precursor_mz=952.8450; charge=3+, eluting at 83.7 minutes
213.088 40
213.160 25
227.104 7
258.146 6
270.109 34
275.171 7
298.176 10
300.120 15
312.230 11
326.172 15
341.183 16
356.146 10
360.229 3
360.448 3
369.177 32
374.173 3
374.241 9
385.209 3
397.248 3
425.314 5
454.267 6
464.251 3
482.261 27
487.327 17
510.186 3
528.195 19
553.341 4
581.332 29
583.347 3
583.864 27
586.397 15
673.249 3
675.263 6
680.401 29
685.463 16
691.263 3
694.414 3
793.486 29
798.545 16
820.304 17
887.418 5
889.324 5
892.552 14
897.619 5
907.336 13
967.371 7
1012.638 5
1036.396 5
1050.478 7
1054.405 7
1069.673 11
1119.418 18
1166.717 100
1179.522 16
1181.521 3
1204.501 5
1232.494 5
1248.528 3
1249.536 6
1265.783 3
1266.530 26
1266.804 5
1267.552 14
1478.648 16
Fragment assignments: 275.171: y2+ +QK | 374.241: y3+ +V | 487.327: y4+ +L | 586.397: y5+ +V | 685.463: y6+ +V | 798.545: y7+ +I | 897.619: y8+ +V | 1012.638: y9+ +D | 1069.673: y10+ +G | 1166.717: y11+ +P | 583.864: y11++ | 1265.783: y12+ +V | 213.160: b2+ +IV | 360.229: b3+ +F | 887.418: b8+ | 1050.478: b9+ +Y | 1179.522: b10+ +E | 1478.648: b13+ +SPD | 258.146: y2-NH3+ | 1248.528: b11-H2O+ | 213.088: internal PD | 227.104: internal PE | 270.109: internal PGD | 300.120: internal SPD | 312.230: internal VIV | 326.172: internal PDI | 356.146: internal PEE | 369.177: internal VPGD | 374.173: internal FPE | 385.209: internal GDVI | 425.314: internal IVVL | 482.261: internal PGDVI | 528.195: internal PEEGD | 581.332: internal PGDVIV | 691.263: internal PEEGDY
Candidate sequences: {"IVFPEEGDYESPDIVPGDVIVVLVQK": 0.99}
PTMs: none
Elemental formula: C132H206N28O42
Bond coverage: 17 of 25
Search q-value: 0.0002
Protein match: Heat shock protein (ddj1, Q54VQ1)
Species: Dictyostelium discoideum
Measured neutral mass: 2855.513 Da
Order not shown by the fragments: I1-V2, P4-D8, S11-D13, Q25-K26

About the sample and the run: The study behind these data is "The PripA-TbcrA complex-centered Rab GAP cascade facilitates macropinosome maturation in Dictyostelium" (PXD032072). Sample source (organism): Dictyostelium discoideum. Protein cleavage by trypsin. Fragmentation by HCD; spectra measured on Q Exactive.